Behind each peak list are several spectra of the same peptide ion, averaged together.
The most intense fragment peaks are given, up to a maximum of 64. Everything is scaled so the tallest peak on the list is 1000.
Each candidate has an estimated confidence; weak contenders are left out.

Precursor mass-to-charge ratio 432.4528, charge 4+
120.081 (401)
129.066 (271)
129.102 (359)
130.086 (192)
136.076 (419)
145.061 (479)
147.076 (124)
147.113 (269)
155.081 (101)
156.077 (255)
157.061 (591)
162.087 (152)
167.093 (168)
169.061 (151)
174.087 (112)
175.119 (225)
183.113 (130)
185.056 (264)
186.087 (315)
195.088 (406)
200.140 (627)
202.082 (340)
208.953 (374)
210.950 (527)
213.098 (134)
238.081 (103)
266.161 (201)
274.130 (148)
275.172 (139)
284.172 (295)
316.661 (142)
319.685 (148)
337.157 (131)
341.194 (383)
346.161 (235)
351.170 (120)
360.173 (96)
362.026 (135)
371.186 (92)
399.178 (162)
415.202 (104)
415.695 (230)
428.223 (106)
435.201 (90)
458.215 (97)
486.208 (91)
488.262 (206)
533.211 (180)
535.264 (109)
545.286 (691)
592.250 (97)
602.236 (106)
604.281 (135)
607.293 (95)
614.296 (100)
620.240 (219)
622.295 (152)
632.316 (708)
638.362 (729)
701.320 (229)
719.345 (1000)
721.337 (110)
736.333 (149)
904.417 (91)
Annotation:
| m/z | ion |
|---|---|
| 120.081 | F immonium |
| 129.102 | y1-H2O |
| 130.086 | y1-NH3 |
| 145.061 | int GS |
| 147.113 | y1 |
| 155.081 | int GP |
| 167.093 | int HG-CO |
| 174.087 | a2 |
| 185.056 | b2-NH3 |
| 186.087 | int GQ |
| 195.088 | int HG |
| 202.082 | b2 |
| 266.161 | y2-H2O |
| 284.172 | y2 |
| 316.661 | y6^2+ |
| 341.194 | y3 |
| 351.170 | y7-H2O^2+ |
| 360.173 | y7^2+ |
| 399.178 | int GFGH |
| 415.202 | y8-H2O^2+ |
| 415.695 | y8-NH3^2+ |
| 488.262 | y4 |
| 533.211 | b6-NH3 |
| 545.286 | y5 |
| 620.240 | b7-NH3 |
| 632.316 | y6 |
| 719.345 | y7 |
| 736.333 | b8 |
| 904.417 | y9 |
Assignment: SNGPHGSVSGQSSGFGHK [almost certain]
Theoretical neutral mass: 1725.7819 Da
Explained intensity: 53%
Protein match: Hornerin (HRNR, Q86YZ3)
Protein positions: 687-704
Organism: Homo sapiens

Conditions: Organism(s): Homo sapiens. Precursors were fragmented using HCD.